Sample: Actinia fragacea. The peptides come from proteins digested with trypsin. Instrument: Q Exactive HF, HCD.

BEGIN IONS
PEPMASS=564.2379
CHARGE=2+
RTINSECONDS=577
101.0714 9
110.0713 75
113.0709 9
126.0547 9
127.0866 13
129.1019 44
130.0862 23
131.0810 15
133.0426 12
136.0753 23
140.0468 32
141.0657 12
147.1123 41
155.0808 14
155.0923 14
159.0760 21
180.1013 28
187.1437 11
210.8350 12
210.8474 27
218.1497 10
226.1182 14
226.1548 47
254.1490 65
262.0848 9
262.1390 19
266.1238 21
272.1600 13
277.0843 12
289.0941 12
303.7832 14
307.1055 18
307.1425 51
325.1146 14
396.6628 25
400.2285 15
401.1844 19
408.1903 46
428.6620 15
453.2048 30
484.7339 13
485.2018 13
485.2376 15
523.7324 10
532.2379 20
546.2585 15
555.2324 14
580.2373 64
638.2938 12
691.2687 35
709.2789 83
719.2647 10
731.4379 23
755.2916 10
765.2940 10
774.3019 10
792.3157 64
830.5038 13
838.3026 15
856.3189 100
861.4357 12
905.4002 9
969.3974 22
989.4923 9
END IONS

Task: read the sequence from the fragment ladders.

Precursor: m/z 564.2379; charge: 2+; neutral mass: 1126.461 Da.

Reading the y ions from the C-terminus, with water plus a proton (19.018) as the start:
y1 147.1123: +128.0945 = K
y2 307.1425: +160.0302 = C(+57.02)
y3 408.1903: +101.0478 = T
y5 580.2373: +172.0470 = perhaps D + G (order unknown)
y6 709.2789: +129.0416 = E
y7 856.3189: +147.0400 = M(+15.99)
y8 969.3974: +113.0785 = L/I
From: last y ion; to: whole peptide (MH+); difference: 158.07 = perhaps A + S, or G + T (order unknown)

The b-ion series, read from the N-terminus, with a start of 1.007 (one proton):
b2 159.0760: +158.0687 = perhaps A + S, or G + T (order unknown)
b3 272.1600: +113.0840 = L/I

From these steps alone: [158.0687 Da]LM[Oxidation]E[172.0470 Da]TC[Carbamidomethyl]K. Each L may be isoleucine.

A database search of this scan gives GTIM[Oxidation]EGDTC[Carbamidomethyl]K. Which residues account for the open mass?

158.0687 = GT (calculated 158.069)
172.0470 = GD (calculated 172.048)
The whole peptide comes to 1126.463 Da, against 1126.461 measured.

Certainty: 0.99
Peak annotations:
y1: 147.1123
y2: 307.1425
y3: 408.1903
y5: 580.2373
y6: 709.2789
y7: 856.3189
y7 2+: 428.6620
y8: 969.3974
y8 2+: 485.2018
b2: 159.0760
b3: 272.1600
y1-H2O: 129.1019
y1-NH3: 130.0862
y6-H2O: 691.2687
y7-CH4SO: 792.3157
y7-H2O: 838.3026
y7-CH4SO 2+: 396.6628
y8-CH4SO: 905.4002
y8-CH4SO 2+: 453.2048
b2-H2O: 141.0657
b3-H2O: 254.1490
b4-H2O: 401.1844
a2: 131.0810
prec-CH4SO 2+: 532.2379
prec-H2O 2+: 555.2324
int. TC[Carbamidomethyl]: 262.0848
int. M[Oxidation]E: 277.0843
imm C(cam): 133.0426